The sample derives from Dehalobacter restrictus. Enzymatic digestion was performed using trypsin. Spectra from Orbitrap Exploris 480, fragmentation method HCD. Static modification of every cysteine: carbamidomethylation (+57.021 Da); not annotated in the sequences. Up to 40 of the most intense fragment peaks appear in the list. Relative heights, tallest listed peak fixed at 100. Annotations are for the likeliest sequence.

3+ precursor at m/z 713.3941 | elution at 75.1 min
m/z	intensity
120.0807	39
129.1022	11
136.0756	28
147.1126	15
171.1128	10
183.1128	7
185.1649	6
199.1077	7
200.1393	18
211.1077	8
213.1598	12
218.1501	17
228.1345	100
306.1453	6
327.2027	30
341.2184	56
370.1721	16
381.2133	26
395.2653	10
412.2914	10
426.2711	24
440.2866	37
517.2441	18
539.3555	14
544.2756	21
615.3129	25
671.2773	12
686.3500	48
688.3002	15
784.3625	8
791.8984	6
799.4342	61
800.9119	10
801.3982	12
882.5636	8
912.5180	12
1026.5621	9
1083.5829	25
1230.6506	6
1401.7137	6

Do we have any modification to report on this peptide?
The answer is no.

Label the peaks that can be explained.
- y1, 147.11
- y2, 218.15
- y3, 381.21
- y4, 544.28
- y5, 615.31
- y6, 686.35
- y7, 799.43
- y8, 912.52
- y9, 1026.56
- y10, 1083.58
- y11, 1230.65
- y13, 1401.71
- b2, 228.13
- b3, 341.22
- b4, 440.29
- b5, 539.36
- y1-18, 129.10
- y15-17^2, 791.90
- b2-17, 211.11
- a2, 200.14
- a4, 412.29
- internal PT-28, 171.11
- internal IV-28, 185.16
- internal PT, 199.11
- internal IV, 213.16
- internal AAY, 306.15
- internal NIV, 327.20
- internal PTGN, 370.17
- internal NIVV, 426.27
- internal PTGNF, 517.24
- imm F, 120.08
- imm Y, 136.08

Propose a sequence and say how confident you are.
1. INIVVPTGNFGNILAAYYAK 0.99